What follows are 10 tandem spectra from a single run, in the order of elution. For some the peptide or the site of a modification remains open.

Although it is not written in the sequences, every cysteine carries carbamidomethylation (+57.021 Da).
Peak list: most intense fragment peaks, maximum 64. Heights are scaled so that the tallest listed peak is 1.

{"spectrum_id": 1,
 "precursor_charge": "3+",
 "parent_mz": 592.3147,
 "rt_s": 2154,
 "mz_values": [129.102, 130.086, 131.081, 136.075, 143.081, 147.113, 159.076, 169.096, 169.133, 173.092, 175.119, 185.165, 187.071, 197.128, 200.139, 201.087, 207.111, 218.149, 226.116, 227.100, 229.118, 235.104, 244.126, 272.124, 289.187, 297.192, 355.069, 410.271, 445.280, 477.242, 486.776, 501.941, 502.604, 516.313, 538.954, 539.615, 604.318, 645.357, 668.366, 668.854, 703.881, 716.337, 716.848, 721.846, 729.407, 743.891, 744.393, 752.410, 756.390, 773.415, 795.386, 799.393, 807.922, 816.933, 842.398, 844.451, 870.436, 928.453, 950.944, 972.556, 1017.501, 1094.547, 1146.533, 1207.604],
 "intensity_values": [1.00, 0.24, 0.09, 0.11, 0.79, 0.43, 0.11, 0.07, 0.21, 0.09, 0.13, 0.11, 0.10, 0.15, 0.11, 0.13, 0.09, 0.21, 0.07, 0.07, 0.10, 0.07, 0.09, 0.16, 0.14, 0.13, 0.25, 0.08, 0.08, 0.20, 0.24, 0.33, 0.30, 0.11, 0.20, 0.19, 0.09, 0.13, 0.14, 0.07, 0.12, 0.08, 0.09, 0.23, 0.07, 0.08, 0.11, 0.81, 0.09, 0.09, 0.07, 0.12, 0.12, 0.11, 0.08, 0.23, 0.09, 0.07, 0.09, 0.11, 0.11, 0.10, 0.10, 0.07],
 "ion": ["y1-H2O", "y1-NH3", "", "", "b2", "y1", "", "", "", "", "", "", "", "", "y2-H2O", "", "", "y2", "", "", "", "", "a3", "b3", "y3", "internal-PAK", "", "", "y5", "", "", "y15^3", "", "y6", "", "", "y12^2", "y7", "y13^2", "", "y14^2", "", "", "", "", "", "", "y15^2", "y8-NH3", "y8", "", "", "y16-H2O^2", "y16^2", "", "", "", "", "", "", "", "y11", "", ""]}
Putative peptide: AAEPAKIEAVQEAGVAAK with a sodium ion in place of a proton (+21.982 Da); the site is not settled (strong, 90%)

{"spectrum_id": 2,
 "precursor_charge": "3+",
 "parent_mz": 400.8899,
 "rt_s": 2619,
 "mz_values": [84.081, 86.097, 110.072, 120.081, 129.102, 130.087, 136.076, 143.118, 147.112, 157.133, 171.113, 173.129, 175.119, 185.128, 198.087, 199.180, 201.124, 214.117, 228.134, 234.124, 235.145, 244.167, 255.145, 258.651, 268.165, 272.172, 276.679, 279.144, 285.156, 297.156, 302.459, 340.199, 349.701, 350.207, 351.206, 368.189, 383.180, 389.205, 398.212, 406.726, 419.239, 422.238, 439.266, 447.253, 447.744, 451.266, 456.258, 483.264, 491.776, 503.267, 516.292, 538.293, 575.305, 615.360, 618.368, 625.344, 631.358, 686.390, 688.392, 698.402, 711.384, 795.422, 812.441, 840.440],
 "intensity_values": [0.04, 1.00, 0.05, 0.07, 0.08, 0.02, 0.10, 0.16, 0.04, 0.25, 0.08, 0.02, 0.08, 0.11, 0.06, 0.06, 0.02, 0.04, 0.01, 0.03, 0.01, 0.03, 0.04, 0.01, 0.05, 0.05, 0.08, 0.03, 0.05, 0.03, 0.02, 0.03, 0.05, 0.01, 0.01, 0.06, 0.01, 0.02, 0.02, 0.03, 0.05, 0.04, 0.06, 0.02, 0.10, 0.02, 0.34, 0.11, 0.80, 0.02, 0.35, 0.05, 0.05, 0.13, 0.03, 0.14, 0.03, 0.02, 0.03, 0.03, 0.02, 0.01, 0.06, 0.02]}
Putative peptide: no peptide assigned

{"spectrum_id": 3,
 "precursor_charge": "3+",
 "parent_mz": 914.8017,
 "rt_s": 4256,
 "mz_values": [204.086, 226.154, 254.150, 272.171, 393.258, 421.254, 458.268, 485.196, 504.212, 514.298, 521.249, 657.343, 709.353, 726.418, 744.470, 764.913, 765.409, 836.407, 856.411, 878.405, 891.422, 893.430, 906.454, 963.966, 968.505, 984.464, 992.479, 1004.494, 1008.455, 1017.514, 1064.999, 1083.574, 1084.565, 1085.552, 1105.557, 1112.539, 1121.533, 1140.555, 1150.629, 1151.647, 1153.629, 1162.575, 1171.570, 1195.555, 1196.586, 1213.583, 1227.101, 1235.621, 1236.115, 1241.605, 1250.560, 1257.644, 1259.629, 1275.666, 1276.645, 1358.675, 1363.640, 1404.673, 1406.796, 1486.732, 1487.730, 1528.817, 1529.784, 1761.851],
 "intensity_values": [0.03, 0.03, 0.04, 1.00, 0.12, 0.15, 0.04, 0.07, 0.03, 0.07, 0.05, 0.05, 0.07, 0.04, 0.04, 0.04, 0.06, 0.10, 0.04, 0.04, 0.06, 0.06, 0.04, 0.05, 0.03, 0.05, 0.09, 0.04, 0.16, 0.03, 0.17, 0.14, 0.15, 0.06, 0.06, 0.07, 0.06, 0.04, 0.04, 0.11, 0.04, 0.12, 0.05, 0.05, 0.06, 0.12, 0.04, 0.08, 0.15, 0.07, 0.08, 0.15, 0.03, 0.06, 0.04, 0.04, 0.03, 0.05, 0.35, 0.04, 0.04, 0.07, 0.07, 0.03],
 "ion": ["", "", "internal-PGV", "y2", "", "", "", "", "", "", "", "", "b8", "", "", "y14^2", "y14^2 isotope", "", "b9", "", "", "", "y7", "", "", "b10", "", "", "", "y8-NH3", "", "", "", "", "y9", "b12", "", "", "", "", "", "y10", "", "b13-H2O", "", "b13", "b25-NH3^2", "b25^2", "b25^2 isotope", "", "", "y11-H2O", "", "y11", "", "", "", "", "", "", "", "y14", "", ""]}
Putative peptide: TPEGPGGIFQGATPGVIGAQEVYKDPR selected as M+1 (strong, 90%)

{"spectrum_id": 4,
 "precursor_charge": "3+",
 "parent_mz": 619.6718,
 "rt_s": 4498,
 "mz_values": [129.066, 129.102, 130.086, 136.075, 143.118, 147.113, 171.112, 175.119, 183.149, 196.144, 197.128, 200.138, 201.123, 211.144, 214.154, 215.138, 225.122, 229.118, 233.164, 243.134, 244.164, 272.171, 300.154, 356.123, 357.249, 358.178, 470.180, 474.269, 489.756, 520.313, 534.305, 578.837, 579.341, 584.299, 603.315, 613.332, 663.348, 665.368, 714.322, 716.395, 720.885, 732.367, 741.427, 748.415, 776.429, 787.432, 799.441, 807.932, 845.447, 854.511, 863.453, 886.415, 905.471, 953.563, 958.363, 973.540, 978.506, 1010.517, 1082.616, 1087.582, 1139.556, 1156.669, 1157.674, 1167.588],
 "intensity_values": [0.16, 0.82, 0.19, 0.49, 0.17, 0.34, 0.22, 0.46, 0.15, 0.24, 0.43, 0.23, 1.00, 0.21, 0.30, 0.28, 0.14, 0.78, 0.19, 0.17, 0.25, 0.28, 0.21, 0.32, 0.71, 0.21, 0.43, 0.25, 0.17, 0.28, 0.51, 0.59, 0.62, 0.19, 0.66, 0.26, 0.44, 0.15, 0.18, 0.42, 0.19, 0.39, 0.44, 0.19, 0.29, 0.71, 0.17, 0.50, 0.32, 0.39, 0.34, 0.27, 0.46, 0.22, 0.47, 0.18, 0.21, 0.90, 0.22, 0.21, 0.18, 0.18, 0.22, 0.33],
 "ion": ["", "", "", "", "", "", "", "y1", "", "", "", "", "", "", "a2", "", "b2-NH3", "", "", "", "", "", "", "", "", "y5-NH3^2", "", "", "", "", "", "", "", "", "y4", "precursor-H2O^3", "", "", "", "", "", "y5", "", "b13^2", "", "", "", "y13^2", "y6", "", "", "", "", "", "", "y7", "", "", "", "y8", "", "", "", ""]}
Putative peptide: QISAQQINKLEELWR selected as M+1 (strong, 85%); else Q(deam)ISAQQINKLEELWR (very weak, 15%)

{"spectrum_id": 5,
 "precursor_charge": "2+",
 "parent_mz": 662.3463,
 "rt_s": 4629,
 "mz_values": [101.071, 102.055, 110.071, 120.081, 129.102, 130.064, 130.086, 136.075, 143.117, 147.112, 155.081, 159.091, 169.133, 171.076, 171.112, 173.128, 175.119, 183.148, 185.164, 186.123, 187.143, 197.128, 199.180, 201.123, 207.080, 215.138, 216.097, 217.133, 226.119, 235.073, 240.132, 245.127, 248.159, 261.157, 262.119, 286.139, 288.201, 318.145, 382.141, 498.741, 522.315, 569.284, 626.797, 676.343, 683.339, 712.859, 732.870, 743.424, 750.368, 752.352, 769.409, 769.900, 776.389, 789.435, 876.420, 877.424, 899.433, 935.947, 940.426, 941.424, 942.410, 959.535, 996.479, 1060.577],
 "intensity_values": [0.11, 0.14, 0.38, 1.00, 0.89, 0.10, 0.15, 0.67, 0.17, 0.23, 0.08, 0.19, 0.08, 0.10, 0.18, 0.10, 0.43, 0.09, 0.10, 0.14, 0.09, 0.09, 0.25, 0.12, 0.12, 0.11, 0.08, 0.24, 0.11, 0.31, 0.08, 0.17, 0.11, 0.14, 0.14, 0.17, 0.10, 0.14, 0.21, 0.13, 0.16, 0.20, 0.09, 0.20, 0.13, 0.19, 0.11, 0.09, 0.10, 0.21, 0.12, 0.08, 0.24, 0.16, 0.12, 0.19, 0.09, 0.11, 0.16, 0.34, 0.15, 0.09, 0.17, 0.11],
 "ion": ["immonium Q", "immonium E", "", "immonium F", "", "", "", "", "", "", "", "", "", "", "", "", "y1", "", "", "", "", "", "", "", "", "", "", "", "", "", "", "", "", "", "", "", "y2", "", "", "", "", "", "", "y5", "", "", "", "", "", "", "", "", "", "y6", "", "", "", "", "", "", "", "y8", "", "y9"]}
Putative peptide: FN(deam)TGLIMQELR selected as M+1 (weak, 40%); else FNTGLIMQELR selected as M+2 (very weak, 30%)

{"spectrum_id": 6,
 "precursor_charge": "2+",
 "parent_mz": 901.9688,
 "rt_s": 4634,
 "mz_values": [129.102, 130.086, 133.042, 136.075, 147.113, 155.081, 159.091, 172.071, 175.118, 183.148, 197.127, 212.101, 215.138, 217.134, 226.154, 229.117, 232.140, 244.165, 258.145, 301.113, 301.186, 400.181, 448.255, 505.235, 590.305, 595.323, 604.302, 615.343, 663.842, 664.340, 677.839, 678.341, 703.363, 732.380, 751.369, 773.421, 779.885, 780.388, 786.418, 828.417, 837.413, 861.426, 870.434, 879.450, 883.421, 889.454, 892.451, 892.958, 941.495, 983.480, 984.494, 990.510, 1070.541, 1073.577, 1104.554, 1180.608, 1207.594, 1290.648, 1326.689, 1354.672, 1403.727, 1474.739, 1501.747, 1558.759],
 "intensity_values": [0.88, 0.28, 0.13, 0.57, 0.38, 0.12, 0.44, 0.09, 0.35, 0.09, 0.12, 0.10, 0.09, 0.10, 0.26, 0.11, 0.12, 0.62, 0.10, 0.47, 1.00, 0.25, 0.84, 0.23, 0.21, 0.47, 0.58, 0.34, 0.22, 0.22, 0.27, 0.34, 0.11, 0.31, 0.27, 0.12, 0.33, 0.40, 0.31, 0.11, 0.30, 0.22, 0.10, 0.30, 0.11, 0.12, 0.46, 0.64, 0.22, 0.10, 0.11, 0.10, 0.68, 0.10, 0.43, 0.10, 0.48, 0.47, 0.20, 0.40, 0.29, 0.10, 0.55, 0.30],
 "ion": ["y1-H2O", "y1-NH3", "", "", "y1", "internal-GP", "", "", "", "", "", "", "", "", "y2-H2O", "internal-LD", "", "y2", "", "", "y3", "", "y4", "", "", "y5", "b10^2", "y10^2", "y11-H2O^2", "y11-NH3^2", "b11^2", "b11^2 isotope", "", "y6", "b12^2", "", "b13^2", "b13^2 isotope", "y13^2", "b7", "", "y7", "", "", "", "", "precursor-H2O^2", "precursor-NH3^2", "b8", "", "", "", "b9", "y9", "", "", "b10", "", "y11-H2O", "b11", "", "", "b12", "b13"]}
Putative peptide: TENLDRVIEHFFGPK selected as M+1 (very strong, 99%)

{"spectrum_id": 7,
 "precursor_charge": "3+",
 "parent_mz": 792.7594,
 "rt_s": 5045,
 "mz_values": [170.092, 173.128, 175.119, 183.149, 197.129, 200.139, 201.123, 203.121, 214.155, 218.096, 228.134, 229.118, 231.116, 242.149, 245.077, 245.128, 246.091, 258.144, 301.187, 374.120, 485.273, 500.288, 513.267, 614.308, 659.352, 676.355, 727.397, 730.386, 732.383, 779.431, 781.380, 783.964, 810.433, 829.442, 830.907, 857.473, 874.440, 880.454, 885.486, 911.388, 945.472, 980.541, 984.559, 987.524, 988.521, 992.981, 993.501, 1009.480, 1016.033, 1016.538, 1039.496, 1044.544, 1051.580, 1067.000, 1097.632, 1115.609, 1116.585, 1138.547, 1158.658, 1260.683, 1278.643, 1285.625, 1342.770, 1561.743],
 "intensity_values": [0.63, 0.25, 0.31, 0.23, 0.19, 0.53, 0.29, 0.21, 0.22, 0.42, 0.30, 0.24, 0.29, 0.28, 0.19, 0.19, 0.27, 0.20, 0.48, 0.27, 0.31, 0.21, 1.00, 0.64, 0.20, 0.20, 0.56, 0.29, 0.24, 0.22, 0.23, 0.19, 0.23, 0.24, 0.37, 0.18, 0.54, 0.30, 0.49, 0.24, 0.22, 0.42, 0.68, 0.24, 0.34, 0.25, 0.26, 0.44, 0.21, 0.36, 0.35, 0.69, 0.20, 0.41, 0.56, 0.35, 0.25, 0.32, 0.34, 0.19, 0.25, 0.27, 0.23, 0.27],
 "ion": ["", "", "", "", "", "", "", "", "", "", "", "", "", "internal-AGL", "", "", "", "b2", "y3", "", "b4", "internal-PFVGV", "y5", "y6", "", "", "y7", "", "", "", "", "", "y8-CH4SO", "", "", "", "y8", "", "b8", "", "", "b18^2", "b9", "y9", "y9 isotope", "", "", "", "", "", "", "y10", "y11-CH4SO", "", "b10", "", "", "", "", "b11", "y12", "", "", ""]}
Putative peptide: KENIPFVGVLYAGLM(ox)ITPDGPK selected as M+1 (very strong, 99%)

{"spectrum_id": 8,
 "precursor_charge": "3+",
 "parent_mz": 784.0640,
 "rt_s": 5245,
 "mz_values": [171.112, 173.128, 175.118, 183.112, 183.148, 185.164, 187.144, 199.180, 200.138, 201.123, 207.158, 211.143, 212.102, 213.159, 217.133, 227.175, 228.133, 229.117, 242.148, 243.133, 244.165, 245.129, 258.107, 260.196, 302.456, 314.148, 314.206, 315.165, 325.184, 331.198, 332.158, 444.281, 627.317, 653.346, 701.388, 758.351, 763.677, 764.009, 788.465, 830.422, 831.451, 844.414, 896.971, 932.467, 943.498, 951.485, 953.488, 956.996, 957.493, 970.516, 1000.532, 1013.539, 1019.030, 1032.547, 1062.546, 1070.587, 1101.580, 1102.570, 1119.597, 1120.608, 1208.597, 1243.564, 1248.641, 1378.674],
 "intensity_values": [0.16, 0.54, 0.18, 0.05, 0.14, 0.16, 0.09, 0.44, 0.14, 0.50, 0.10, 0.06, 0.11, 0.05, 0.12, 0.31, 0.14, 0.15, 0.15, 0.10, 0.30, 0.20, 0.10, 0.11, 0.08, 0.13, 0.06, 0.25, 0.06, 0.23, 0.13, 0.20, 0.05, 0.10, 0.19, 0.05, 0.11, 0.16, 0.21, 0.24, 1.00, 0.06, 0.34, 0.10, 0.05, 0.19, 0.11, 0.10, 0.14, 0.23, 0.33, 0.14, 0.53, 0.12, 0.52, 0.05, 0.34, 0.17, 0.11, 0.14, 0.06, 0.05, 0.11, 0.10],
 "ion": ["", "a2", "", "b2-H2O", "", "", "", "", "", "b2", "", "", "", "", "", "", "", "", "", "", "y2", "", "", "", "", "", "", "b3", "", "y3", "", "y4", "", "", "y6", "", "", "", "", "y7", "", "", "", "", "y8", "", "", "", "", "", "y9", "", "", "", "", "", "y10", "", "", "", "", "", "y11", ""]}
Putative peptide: SINLSESLQEFTGLEEQLSPK selected as M+1 (strong, 85%); else SINLSESLQ(deam)EFTGLEEQLSPK (very weak, 10%)

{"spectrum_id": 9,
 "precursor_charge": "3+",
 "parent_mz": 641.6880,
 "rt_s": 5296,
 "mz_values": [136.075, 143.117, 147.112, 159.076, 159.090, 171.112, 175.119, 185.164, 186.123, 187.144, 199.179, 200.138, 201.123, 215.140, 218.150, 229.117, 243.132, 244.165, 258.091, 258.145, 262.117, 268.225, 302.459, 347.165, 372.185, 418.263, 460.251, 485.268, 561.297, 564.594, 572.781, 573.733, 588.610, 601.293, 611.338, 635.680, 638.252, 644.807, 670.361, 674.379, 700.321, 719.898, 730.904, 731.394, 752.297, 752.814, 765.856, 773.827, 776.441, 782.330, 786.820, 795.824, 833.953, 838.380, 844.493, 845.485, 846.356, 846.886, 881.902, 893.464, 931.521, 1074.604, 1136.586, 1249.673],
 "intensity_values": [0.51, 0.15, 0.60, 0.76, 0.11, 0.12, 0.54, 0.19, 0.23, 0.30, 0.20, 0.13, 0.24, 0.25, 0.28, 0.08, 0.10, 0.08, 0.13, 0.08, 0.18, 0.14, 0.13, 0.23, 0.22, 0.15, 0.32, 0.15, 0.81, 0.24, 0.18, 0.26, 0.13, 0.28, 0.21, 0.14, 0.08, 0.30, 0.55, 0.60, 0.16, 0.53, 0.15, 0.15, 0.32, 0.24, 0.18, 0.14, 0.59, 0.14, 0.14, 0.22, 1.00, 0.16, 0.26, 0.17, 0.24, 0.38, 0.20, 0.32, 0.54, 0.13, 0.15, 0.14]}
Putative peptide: no peptide assigned

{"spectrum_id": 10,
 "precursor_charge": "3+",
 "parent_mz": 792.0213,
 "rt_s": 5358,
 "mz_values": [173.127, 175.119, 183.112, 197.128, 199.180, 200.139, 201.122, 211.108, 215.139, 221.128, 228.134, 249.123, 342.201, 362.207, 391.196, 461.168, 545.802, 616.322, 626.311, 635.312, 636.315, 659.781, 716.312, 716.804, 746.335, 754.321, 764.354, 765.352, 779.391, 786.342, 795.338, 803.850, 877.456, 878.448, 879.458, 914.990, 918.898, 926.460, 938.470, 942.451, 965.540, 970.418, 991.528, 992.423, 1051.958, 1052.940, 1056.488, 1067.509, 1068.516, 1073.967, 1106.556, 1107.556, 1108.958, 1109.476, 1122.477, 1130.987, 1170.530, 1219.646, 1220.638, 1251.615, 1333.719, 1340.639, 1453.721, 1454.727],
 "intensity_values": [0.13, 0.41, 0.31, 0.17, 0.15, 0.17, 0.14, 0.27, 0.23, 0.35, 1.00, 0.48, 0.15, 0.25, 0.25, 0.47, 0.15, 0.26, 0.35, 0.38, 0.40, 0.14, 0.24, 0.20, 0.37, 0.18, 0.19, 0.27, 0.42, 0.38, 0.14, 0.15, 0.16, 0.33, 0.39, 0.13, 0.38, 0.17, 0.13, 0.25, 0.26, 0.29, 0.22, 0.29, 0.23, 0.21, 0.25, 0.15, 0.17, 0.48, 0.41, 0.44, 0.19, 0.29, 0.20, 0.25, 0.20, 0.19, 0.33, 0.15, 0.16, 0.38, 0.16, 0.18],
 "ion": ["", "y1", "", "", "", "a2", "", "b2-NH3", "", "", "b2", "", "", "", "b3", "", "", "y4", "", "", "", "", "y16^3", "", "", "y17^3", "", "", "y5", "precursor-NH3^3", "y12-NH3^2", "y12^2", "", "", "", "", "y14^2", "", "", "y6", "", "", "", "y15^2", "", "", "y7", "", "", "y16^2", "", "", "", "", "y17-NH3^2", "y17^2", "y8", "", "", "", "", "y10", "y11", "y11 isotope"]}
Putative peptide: LNYFTEDIGLNNYYFFFR and a calcium ion in place of two protons (+37.947 Da), position not fixed by the fragments (strong, 90%)

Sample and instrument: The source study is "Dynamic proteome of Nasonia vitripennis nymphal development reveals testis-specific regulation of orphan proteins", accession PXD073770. The analysed material came from Nasonia vitripennis. The proteins were cleaved with trypsin. Data acquired on Q Exactive HF.